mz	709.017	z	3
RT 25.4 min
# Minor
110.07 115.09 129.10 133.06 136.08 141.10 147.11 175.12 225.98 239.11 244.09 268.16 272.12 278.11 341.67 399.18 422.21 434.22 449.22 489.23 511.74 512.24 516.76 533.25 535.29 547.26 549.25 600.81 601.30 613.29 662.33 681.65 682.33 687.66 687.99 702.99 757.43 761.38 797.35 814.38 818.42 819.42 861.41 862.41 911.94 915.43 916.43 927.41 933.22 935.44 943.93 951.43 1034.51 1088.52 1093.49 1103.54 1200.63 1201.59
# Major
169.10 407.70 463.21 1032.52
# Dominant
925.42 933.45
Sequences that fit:
* AAAHALM[+15.9949]DQPAVN[+0.9840]GVIDDATK (confidence 98%)
Molecular formula: C89H145N25O33S | Matched intensity: 67% | Bonds covered: 13 of 20 | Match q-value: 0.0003 | Measured neutral mass: 2124.029 Da
Peaks accounted for:
| m/z | ion |
|---|---|
| 147.11 | y1 |
| 434.22 | y4 |
| 549.25 | y5 |
| 662.33 | y6 |
| 818.42 | y8 |
| 933.45 | y9 |
| 1032.52 | y10 |
| 516.76 | y10^2 |
| 1103.54 | y11 |
| 1200.63 | y12 |
| 600.81 | y12^2 |
| 422.21 | b5 |
| 535.29 | b6 |
| 682.33 | b7 |
| 341.67 | b7^2 |
| 797.35 | b8 |
| 399.18 | b8^2 |
| 925.42 | b9 |
| 463.21 | b9^2 |
| 511.74 | b10^2 |
| 1093.49 | b11 |
| 547.26 | b11^2 |
| 129.10 | y1-H2O |
| 915.43 | y9-H2O |
| 916.43 | y9-NH3 |
| 861.41 | b9-CH4SO |
| 115.09 | a2 |
| 141.10 | PA-CO internal |
| 169.10 | PA internal |
| 244.09 | DQ internal |
| 268.16 | PAV internal |
| 272.12 | VN[+0.9840]G internal |
| 110.07 | imm H |

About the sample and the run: Taxon: Scophthalmus maximus. The sample: material: liver lipid droplets; time: 48 hours post-injection; treatment: PBS injection (control). Cleaved with trypsin. Which instrument and fragmentation? Q Exactive HF and HCD.